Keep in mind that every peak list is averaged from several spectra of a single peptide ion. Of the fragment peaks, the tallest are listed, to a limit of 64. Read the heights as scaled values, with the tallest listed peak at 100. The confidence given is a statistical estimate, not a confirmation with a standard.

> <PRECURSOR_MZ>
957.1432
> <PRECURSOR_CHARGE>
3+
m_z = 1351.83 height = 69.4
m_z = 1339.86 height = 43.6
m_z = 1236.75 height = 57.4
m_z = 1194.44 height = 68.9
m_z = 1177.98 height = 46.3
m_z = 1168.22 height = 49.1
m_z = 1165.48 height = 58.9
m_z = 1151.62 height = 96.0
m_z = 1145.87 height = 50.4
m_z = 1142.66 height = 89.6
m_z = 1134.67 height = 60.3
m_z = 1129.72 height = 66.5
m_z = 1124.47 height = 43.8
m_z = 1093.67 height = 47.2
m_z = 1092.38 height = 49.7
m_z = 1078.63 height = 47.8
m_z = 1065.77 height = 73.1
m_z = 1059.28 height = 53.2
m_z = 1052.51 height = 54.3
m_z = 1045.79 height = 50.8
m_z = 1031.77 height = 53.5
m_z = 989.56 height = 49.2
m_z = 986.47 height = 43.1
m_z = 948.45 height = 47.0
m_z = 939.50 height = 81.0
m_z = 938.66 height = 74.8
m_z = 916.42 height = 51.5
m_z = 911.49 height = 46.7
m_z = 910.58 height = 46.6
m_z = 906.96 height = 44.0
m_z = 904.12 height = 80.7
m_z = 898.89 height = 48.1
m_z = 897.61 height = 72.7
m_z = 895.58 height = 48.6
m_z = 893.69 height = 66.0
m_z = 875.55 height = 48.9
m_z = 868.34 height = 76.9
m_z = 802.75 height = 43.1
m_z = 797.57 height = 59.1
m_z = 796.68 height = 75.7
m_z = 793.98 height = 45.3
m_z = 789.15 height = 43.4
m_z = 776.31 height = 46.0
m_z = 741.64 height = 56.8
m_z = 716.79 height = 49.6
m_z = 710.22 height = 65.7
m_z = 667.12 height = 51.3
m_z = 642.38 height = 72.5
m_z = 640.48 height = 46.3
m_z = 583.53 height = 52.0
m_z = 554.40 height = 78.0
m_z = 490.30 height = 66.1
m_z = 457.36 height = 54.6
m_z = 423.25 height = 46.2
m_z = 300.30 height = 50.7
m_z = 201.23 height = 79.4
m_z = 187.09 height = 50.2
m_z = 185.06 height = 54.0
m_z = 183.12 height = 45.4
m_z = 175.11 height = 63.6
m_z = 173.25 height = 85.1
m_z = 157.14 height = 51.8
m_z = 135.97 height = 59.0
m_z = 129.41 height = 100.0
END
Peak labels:
173.25	a2
939.50	b8
201.23	b2
554.40	y4
796.68	y6
1351.83	b12
1129.72	y9
1236.75	b11
300.30	b3
911.49	y7
Best hit: TVVC[+57.0215]TIHQPSIDIFEAFDELFLM[+15.9949]K
Probability: 0.90
Not ruled out: none
Molecular formula: C131H201N29O39S2 | Order not shown by the fragments: T1-V2, C4-Q8, P9-I11, I13-E15, A16-F17, E19-L20, F21-K24

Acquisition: This one is from Zea mays. Ions fragmented via HCD. Fragment m/z values are accurate only to about 0.5.